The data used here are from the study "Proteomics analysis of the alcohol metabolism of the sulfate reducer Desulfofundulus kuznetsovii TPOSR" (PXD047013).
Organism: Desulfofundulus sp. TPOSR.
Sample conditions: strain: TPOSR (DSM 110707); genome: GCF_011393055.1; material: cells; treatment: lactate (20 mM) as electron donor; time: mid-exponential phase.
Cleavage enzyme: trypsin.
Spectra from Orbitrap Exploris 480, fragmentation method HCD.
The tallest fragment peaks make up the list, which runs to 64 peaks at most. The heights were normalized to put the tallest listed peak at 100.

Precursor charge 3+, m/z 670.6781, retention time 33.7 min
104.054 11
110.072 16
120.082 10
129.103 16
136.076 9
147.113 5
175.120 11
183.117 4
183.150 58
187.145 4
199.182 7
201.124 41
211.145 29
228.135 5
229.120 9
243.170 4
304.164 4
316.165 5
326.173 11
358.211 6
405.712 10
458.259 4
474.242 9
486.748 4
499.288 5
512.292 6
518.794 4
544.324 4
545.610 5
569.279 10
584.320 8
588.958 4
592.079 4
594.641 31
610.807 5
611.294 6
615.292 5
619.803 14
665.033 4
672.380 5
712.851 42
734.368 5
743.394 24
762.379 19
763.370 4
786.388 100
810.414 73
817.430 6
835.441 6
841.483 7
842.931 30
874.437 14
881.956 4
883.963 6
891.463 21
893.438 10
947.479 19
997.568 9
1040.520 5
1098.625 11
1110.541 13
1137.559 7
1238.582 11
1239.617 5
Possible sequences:
- DLPLFSVQYHPEASPGPR, 99%
Mods: none
Elemental formula: C92H136N24O27
Monoisotopic mass: 2009.0007 Da
Share of listed intensity explained: 67%
Bond coverage: 10 of 17
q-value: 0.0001
From protein: Carbamoyl phosphate synthase small chain (carA, A0A1M6BSX3)
Protein positions: 325-342
Fragment assignments: 110.072 = immonium H, 120.082 = immonium F, 136.076 = immonium Y, 175.120 = y1, 183.150 = internal LP-CO, 201.124 = a2, 211.145 = internal LP, 228.135 = internal VQ, 229.120 = b2, 326.173 = b3, 405.712 = y8++, 474.242 = y9++, 584.320 = y6, 594.641 = y16+++, 611.294 = y11-NH3++, 619.803 = y11++, 672.380 = internal PLFSVQ, 712.851 = y13++, 786.388 = y14++, 810.414 = y8, 842.931 = y15++, 891.463 = y16++, 947.479 = y9, 1110.541 = y10